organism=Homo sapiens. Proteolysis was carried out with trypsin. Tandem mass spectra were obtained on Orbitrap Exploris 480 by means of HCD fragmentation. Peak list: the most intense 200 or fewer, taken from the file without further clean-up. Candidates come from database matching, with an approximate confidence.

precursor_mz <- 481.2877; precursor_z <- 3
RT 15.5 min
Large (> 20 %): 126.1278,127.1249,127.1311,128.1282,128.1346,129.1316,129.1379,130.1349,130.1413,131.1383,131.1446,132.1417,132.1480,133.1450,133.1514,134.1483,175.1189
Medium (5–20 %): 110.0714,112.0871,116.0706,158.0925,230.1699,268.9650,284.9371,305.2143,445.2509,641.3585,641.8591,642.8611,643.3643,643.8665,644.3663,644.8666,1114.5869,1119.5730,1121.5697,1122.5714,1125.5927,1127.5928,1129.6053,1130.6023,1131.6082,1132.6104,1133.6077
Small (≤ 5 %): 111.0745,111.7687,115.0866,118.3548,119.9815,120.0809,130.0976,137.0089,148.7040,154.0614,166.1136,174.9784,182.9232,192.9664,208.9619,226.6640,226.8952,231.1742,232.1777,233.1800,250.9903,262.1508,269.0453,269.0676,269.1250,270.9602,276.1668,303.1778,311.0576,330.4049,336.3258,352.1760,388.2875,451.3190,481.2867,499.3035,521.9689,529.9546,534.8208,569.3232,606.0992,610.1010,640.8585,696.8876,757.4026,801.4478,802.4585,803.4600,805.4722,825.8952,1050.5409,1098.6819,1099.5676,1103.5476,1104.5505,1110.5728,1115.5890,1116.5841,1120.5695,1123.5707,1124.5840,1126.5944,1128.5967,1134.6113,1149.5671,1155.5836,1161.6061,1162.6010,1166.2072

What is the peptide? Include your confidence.
[TMTpro]-MK[TMTpro]EAAQR
P(correct): 90%
Close rivals: none close

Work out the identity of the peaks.
112.0871 immonium R-NH3, 126.1278 reporter, 127.1249 reporter, 127.1311 reporter, 128.1282 reporter, 128.1346 reporter, 129.1316 reporter, 129.1379 reporter, 130.1349 reporter, 130.1413 reporter, 131.1383 reporter, 131.1446 reporter, 132.1417 reporter, 132.1480 reporter, 133.1450 reporter, 133.1514 reporter, 134.1483 reporter, 158.0925 y1-NH3, 175.1189 y1, 303.1778 y2, 305.2143 whole tag, 445.2509 y4, 481.2867 parent³⁺, 499.3035 b3²⁺, 534.8208 b4²⁺

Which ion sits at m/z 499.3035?
m/z 499.3035 is identified as b3²⁺, representing the first 3 residues (MKE), charge 2+.

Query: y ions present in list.
y1, y2 and y4.